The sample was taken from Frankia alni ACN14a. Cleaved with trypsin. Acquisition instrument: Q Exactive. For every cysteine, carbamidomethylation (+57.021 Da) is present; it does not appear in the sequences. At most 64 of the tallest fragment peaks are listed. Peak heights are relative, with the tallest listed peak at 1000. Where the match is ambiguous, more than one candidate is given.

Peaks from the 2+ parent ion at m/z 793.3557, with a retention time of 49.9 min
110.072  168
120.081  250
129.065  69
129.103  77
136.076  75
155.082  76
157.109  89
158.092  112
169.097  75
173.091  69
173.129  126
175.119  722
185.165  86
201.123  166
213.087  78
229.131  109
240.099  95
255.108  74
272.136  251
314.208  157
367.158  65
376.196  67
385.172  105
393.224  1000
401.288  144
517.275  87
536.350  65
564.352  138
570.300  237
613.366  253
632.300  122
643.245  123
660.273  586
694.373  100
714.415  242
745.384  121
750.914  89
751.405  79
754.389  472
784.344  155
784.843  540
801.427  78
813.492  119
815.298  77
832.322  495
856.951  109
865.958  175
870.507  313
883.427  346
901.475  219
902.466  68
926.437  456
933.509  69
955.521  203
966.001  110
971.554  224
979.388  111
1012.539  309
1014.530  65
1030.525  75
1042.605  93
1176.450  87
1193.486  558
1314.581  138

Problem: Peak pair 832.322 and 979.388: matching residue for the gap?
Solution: The spacing comes out at 147.066. That corresponds to phenylalanine (F), residue mass 147.068.

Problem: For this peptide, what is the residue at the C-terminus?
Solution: R, that is, arginine.

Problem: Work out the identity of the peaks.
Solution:
  120.08 imm(F)
  157.11 y1-H2O
  158.09 y1-NH3
  175.12 y1
  229.13 y2-NH3
  255.11 b2-NH3
  272.14 b2
  376.20 y3-NH3
  393.22 y3
  643.25 b5-NH3
  660.27 b5
  754.39 y6
  784.34 precursor-H2O++
  784.84 precursor-NH3++
  815.30 b7-NH3
  832.32 b7
  926.44 y8
  979.39 b8
  1176.45 b10-NH3
  1193.49 b10
  1314.58 y11

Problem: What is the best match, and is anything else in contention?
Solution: {"RDWSDGDFVDFAR": 0.99}
Likely interfering peptide: ALRGGDPTDPATDVGPLIDEAAAR (3+), giving y5 517.28, b6 570.30, y6 632.30, y7 745.38, b9 883.43, y9 955.52, y10 1012.54